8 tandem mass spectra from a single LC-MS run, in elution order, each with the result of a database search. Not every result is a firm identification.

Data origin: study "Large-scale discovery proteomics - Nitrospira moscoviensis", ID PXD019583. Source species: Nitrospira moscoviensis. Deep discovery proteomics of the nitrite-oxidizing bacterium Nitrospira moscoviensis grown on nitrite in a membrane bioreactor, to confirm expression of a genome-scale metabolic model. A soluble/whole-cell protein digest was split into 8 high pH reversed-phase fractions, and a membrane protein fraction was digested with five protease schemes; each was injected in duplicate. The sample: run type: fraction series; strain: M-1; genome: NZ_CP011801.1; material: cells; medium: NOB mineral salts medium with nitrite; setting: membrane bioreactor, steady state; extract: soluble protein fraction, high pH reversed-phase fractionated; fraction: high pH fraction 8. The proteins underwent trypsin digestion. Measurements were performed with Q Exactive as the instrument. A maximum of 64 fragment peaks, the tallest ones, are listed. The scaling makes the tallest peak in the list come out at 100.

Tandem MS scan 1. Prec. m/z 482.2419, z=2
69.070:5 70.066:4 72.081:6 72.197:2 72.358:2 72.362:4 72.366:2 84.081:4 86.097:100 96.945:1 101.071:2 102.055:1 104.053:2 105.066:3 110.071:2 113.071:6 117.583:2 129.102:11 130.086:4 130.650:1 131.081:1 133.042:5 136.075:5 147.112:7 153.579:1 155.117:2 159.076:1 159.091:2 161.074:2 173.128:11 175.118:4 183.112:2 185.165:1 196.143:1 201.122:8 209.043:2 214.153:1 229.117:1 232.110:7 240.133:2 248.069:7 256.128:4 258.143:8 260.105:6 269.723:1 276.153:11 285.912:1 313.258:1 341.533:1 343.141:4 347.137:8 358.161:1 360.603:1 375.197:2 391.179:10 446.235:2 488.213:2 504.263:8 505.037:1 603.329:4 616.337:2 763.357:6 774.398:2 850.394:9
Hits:
#1 ISC[+57.0215]VIDEK | 0.99
Bond coverage: 7 of 7
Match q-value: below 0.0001
Explained peaks:
- 147.112: y1+
- 276.153: y2+
- 391.179: y3+
- 504.263: y4+
- 603.329: y5+
- 763.357: y6+
- 850.394: y7+
- 201.122: b2+
- 129.102: y1-H2O+
- 130.086: y1-NH3+
- 258.143: y2-H2O+
- 183.112: b2-H2O+
- 343.141: b3-H2O+
- 173.128: a2+
- 229.117: int. ID
- 232.110: int. C[+57.0215]V-CO
- 248.069: int. SC[+57.0215]
- 260.105: int. C[+57.0215]V
- 347.137: int. SC[+57.0215]V
- 358.161: int. IDE
- 488.213: int. C[+57.0215]VID
- 72.081: imm(V)
- 84.081: imm(K-NH3)
- 86.097: imm(L/I)
- 102.055: imm(E)
- 133.042: imm(C(cam))

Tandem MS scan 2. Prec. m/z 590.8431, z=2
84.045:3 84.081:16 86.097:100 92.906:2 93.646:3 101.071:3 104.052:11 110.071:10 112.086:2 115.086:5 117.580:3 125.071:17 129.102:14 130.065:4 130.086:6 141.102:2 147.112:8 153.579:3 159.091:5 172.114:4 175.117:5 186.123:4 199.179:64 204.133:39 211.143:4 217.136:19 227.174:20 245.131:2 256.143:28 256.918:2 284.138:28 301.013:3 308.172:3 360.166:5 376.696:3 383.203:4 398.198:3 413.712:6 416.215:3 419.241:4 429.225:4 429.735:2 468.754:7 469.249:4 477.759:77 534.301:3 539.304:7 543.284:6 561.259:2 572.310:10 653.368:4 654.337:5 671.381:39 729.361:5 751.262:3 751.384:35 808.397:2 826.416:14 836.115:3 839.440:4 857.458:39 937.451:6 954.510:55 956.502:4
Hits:
#1 ILPWVRPDGK | 0.99
Bond coverage: 8 of 9
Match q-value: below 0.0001
Explained peaks:
- 147.112: y1+
- 204.133: y2+
- 416.215: y4+
- 572.310: y5+
- 671.381: y6+
- 857.458: y7+
- 954.510: y8+
- 477.759: y8++
- 534.301: y9++
- 227.174: b2+
- 129.102: y1-H2O+
- 130.086: y1-NH3+
- 186.123: y2-H2O+
- 398.198: y4-H2O+
- 653.368: y6-H2O+
- 839.440: y7-H2O+
- 468.754: y8-H2O++
- 469.249: y8-NH3++
- 199.179: a2+
- 211.143: int. LP
- 256.143: int. PW-CO
- 284.138: int. PW
- 383.203: int. PWV
- 539.304: int. PWVR
- 751.384: int. PWVRPD
- 84.081: imm(K-NH3)
- 86.097: imm(L/I)
- 112.086: imm(R-NH3)
- 159.091: imm(W)

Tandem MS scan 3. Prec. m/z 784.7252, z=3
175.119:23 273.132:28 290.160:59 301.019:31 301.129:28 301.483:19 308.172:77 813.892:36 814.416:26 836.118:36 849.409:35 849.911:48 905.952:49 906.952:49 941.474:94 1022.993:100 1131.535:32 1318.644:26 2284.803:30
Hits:
#1 GLHYALAAMHRPQAEASLMER | 0.90
Bond coverage: 7 of 20
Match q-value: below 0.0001
Explained peaks:
- 175.119: y1+
- 1131.535: y10+
- 813.892: y14++
- 849.409: y15++
- 905.952: y16++
- 941.474: y17++
- 1022.993: y18++
- 308.172: b3+
- 290.160: b3-H2O+
- 273.132: int. HY-CO
- 301.129: int. HY
- 849.911: y15++ isotope

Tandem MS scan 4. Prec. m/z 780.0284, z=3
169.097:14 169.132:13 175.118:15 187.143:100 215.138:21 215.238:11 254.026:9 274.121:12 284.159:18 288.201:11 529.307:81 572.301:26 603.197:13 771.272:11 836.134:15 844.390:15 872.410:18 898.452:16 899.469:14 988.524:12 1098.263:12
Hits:
#1 TLSADYTDSC[+57.0215]GHLM[+15.9949]QIPIGSR | 0.60
Explained peaks:
- 175.118: y1+
- 529.307: y5+
- 844.390: y15++
- 215.138: b2+
- 899.469: y8-H2O+
- 284.159: b3-H2O+
- 187.143: a2+

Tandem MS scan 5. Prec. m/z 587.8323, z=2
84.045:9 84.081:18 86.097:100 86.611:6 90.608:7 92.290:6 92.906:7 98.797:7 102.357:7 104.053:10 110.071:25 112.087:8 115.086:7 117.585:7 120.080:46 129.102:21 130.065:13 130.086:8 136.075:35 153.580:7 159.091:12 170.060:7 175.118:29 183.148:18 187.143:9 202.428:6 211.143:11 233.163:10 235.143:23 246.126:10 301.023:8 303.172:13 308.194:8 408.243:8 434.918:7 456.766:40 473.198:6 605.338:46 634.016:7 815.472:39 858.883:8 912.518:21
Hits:
#1 VYPPIPFSVR | 0.90
Bond coverage: 4 of 9
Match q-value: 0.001
Explained peaks:
- 175.118: y1+
- 605.338: y5+
- 303.172: y5++
- 815.472: y7+
- 408.243: y7++
- 912.518: y8+
- 456.766: y8++
- 235.143: a2+
- 183.148: int. PI-CO
- 211.143: int. PI
- 308.194: int. PPI
- 86.097: imm(L/I)
- 112.087: imm(R-NH3)
- 120.080: imm(F)
- 136.075: imm(Y)

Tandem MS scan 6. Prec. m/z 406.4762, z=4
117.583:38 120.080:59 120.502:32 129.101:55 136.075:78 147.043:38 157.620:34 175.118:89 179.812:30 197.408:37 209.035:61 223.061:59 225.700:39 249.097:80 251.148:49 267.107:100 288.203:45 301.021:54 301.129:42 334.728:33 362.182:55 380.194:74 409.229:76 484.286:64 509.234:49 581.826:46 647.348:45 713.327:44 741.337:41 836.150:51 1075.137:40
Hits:
#1 EHLELLGALYHLSK | 0.90
Bond coverage: 5 of 13
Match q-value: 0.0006
Explained peaks:
- 484.286: y4+
- 647.348: y5+
- 267.107: b2+
- 380.194: b3+
- 509.234: b4+
- 129.101: y1-H2O+
- 249.097: b2-H2O+
- 362.182: b3-H2O+
- 136.075: imm(Y)

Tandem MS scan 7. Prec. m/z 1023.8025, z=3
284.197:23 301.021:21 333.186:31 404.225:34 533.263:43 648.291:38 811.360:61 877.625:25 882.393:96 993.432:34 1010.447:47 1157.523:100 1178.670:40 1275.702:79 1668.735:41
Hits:
#1 GGVFVTNPNKTGNDPDDALFQAYDEATGR | 0.90
Bond coverage: 9 of 28
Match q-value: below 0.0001
Explained peaks:
- 333.186: y3+
- 404.225: y4+
- 533.263: y5+
- 648.291: y6+
- 811.360: y7+
- 882.393: y8+
- 1010.447: y9+
- 1157.523: y10+
- 1668.735: y15+
- 993.432: y9-NH3+

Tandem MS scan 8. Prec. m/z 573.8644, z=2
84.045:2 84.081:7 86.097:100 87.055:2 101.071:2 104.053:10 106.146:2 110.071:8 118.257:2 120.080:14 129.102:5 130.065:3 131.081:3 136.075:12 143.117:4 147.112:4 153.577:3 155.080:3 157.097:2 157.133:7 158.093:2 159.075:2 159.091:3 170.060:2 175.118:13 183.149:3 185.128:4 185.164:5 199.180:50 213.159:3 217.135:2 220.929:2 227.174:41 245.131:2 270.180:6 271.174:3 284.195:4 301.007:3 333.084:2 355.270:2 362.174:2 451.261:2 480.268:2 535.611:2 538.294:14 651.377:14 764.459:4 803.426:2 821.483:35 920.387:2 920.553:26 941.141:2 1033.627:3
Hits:
#1 LLVGLISYLR | 0.99
Bond coverage: 8 of 9
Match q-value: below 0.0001
Explained peaks:
- 175.118: y1+
- 451.261: y3+
- 538.294: y4+
- 651.377: y5+
- 764.459: y6+
- 821.483: y7+
- 920.553: y8+
- 1033.627: y9+
- 227.174: b2+
- 158.093: y1-NH3+
- 271.174: y2-NH3+
- 199.180: a2+
- 129.102: int. VG-CO
- 157.097: int. VG
- 185.164: int. LV-CO
- 213.159: int. LV
- 270.180: int. LVG
- 284.195: int. GLI
- 86.097: imm(L/I)
- 136.075: imm(Y)